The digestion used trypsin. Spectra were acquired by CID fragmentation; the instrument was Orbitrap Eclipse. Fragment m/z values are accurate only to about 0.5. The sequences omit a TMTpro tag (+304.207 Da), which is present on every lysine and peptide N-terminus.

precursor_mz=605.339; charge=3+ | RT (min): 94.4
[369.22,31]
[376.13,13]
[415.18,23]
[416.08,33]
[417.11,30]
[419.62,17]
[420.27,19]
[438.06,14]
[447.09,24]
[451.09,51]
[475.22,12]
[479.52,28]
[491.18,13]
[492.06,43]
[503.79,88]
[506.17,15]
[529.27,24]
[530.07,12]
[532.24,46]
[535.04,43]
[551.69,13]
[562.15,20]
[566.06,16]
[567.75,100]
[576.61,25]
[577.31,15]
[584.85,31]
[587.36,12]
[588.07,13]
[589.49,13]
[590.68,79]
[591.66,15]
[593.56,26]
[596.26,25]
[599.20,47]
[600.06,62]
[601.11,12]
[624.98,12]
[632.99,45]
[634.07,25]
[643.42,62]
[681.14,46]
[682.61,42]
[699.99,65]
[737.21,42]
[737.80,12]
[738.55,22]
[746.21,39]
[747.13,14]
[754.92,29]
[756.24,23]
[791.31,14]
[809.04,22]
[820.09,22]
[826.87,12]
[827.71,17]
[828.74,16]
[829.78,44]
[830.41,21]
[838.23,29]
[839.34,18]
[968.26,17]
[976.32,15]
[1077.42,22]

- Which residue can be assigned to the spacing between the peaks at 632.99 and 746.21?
  The spacing of 113.22 matches leucine or isoleucine (L/I), whose residue mass is 113.08.

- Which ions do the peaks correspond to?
  416.08 y3 | 529.27 y4 | 600.06 y5 | 737.21 y6 | 369.22 y6²⁺ | 838.23 y7 | 419.62 y7²⁺ | 535.04 y9²⁺ | 376.13 b1 | 562.15 b3 | 632.99 b4 | 746.21 b5 | 976.32 b7 | 1077.42 b8 | 643.42 b10²⁺ | 699.99 b11²⁺ | 756.24 b12²⁺ | 599.20 parent-H2O³⁺ | 601.11 y5 isotope | 634.07 b4 isotope | 747.13 b5 isotope | 839.34 y7 isotope

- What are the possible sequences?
  1. AEGALTETHAILQR [very high, 99%]

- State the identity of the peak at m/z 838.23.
  The peak at m/z 838.23 is y7: the last 7 residues (THAILQR), charge 1+.

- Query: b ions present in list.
  b1, b3, b4, b5, b7, b8, b10, b11 and b12.

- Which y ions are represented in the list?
  y3, y4, y5, y6, y7 and y9.